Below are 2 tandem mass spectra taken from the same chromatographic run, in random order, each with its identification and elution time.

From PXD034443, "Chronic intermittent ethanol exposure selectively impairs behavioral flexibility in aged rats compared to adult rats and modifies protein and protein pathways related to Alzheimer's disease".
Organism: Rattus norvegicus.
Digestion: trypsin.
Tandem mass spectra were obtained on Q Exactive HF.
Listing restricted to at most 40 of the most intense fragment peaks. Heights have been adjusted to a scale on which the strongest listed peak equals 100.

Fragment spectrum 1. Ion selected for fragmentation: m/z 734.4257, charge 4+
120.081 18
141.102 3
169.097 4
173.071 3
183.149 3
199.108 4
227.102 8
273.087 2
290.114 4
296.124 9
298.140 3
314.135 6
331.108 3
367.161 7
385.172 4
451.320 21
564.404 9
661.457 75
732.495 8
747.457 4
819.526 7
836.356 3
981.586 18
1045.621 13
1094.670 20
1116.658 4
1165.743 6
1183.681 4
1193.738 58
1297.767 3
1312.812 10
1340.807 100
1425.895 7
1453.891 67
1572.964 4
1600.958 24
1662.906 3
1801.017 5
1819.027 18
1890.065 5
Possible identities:
* (tmtpro)-K(tmtpro)EDLVFIFW(diox)APESAPLK(tmtpro) (0.90)
Peak labels: Imm-F (120.081); internal AP-CO (141.102); internal AP (169.097); internal PE-CO (199.108); internal PE (227.102); internal W(diox)A (290.114); internal PES-H2O (296.124); internal APE (298.140); internal PES (314.135); internal APES (385.172); y1 (451.320); y2 (564.404); y3 (661.457); y4 (732.495); y5 (819.526); b3 (981.586); y7 (1045.621); b4 (1094.670); y8 (1116.658); a5 (1165.743); b5 (1193.738); a6 (1312.812); b6 (1340.807); a7 (1425.895); b7 (1453.891); a8 (1572.964); b8 (1600.958); b9-H2O (1801.017); b9 (1819.027); b10 (1890.065)
Recorded at 94.0 min

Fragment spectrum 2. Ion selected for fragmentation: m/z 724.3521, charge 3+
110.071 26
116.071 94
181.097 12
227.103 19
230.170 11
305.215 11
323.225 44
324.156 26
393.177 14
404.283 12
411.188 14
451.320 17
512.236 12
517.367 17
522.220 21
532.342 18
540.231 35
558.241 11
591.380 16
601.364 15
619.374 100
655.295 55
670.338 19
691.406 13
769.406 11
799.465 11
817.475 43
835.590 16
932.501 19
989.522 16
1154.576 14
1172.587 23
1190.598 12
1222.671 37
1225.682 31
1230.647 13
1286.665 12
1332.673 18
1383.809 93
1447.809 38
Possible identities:
* (tmtpro)-LGGSPTN(deam)GNSAAPSPPESEP (0.99)
Peak labels: y1 (116.071); y2-H2O (227.103); intact tag (305.215); internal PPE (324.156); internal SPPE (411.188); b3 (532.342); y5-H2O (540.231); y5 (558.241); a4 (591.380); b4-H2O (601.364); b4 (619.374); y6 (655.295); b6-H2O (799.465); b6 (817.475); b7 (932.501); b8 (989.522); b10-H2O (1172.587); b10 (1190.598); b12 (1332.673)
Recorded at 61.6 min